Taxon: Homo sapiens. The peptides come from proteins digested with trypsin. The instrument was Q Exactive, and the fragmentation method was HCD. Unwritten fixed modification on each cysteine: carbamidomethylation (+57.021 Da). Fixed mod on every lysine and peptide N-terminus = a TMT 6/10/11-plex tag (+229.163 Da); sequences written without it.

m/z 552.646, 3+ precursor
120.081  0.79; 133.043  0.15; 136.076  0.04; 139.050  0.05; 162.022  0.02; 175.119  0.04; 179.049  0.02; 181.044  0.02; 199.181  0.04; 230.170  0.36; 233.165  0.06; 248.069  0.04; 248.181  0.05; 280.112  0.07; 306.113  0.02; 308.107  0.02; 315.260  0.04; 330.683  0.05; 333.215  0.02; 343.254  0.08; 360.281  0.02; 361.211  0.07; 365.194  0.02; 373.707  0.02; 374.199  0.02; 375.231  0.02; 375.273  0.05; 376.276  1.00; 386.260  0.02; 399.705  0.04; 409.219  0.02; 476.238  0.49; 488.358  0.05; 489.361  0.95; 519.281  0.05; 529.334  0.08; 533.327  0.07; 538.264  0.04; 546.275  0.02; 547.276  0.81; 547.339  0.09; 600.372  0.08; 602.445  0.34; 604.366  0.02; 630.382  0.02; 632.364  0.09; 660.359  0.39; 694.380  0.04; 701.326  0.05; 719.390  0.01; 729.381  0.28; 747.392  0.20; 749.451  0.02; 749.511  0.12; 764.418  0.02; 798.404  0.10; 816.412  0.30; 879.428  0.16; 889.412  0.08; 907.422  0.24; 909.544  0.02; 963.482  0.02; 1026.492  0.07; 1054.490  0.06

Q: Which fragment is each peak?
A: {"376.28": "y1", "489.36": "y2", "602.45": "y3", "749.51": "y4", "909.54": "y5", "361.21": "b1", "476.24": "b2", "547.28": "b3", "660.36": "b4", "747.39": "b5", "907.42": "b6", "1054.49": "b7", "729.38": "b5-H2O", "889.41": "b6-H2O", "333.22": "a1", "519.28": "a3", "632.36": "a4", "879.43": "a6", "1026.49": "a7", "248.07": "int. SC", "280.11": "int. CF-CO", "308.11": "int. CF", "120.08": "F immonium", "133.04": "C(cam) immonium", "230.17": "intact tag"}

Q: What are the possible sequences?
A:
* MDALSCFLIK [0.99]

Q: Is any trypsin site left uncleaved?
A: Zero.